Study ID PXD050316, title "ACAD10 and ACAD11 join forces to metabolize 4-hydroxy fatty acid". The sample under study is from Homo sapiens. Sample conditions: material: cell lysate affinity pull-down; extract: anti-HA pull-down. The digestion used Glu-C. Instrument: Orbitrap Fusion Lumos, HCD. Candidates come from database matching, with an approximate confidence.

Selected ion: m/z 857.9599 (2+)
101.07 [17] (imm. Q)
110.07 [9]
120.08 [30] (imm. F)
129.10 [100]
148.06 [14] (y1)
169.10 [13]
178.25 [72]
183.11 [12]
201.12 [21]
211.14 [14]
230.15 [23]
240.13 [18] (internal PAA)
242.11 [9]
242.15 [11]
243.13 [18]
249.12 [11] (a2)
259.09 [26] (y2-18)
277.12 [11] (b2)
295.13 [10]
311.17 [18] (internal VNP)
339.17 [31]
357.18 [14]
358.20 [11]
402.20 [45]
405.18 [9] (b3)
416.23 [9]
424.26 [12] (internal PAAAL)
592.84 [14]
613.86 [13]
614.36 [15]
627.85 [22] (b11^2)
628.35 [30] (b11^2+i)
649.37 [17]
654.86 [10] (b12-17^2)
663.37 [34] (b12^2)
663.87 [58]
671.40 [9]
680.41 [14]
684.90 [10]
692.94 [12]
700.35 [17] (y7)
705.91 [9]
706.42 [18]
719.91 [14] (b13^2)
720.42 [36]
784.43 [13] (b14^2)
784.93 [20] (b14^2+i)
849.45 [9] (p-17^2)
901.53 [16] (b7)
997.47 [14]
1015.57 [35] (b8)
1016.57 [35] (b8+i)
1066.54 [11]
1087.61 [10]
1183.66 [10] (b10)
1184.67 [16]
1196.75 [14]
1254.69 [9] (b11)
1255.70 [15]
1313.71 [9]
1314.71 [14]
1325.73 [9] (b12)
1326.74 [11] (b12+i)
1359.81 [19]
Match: FEQLRKVNPAAALEE (almost certain)
Modifications: none | Formula: C76H123N21O24 | Theoretical neutral mass: 1713.9050 Da | Explained intensity: 37% | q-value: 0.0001 | Protein: U3 small nucleolar RNA-associated protein 14 homolog A (UTP14A, Q9BVJ6) | Location: 268-282 | Order not shown by the fragments: F1-E2, L4-V7, P9-A10